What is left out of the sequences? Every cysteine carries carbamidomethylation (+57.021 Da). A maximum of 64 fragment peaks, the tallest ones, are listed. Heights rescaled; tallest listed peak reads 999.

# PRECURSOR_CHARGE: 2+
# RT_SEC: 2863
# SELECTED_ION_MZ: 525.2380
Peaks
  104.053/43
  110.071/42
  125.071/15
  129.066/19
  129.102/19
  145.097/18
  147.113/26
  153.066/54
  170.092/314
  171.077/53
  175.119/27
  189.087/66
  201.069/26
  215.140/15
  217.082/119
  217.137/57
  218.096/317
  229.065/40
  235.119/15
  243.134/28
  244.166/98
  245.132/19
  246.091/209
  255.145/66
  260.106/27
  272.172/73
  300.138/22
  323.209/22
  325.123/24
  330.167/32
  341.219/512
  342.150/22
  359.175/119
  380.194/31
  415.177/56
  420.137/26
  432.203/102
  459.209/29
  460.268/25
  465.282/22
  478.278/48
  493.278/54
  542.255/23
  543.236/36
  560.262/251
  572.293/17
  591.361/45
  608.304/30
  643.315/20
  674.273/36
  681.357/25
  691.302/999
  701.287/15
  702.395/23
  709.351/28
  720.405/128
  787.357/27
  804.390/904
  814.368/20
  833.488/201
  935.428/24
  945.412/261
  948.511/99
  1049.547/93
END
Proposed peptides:
  NMIMQCPR (0.99)
Mods: only the fixed ones
Elemental formula: C41H72N14O12S3
Theoretical neutral mass: 1048.4616 Da
Precursor mass error: -0.2 ppm
Share of listed intensity explained: 56%
Cleavages seen: 7 of 7
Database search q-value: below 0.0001
Protein match: Uncharacterized protein (g.13671, A0A1B6GAG9)
Residues: 66-73
Precursor neutral mass: 1048.461 Da
Residues the ladder does not order: none
Peak identities:
  104.053 imm M
  175.119 y1+
  217.137 int(MI-CO)
  218.096 a2+
  229.065 b2-NH3+
  245.132 int(MI)
  246.091 b2+
  255.145 y2-NH3+
  260.106 int(MQ)
  272.172 y2+
  342.150 b3-NH3+
  359.175 b3+
  415.177 y3-NH3+
  420.137 int(MQC)
  432.203 y3+
  542.255 y4-H2O+
  543.236 y4-NH3+
  560.262 y4+
  674.273 y5-NH3+
  691.302 y5+
  787.357 y6-NH3+
  804.390 y6+
  935.428 y7+

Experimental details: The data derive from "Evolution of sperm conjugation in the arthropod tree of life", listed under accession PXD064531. Recorded for this sample: organism: Cuerna striata; material: spermatostyles (pooled from several males); extract: SDS-PAGE gel slice, in-gel tryptic digest; fraction: gel slice 4. The sample was digested using trypsin. Instrument of acquisition: Orbitrap Fusion Lumos.